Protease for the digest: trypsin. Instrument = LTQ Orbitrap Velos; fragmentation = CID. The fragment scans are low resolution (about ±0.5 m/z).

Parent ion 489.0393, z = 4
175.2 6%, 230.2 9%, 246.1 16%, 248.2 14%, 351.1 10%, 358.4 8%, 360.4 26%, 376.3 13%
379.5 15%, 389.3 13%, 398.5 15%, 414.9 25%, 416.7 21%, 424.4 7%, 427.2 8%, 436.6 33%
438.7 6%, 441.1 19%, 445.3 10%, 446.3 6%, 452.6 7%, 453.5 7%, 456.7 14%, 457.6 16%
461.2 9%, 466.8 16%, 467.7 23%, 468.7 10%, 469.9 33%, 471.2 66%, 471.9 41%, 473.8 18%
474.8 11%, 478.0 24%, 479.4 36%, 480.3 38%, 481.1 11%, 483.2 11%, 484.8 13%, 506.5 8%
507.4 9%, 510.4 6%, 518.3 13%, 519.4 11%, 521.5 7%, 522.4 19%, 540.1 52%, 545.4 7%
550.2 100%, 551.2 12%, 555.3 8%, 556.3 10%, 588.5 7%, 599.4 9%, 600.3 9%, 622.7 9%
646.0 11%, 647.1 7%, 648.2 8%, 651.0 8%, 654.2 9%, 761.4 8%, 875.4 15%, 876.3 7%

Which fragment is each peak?
175.2,y1
379.5,b6 3+
389.3,y3
398.5,b7 3+
414.9,b3 2+
436.6,b8 3+
471.2,b4 2+
479.4,b9 3+
484.8,prec-H2O 4+
518.3,y4
540.1,b5 2+
556.3,b11 3+
654.2,b8 2+
761.4,y6
875.4,y8
876.3,y8 isotope

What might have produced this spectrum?
[TMT6plex]-QK[TMT6plex]LIHGGNEETLR [0.99]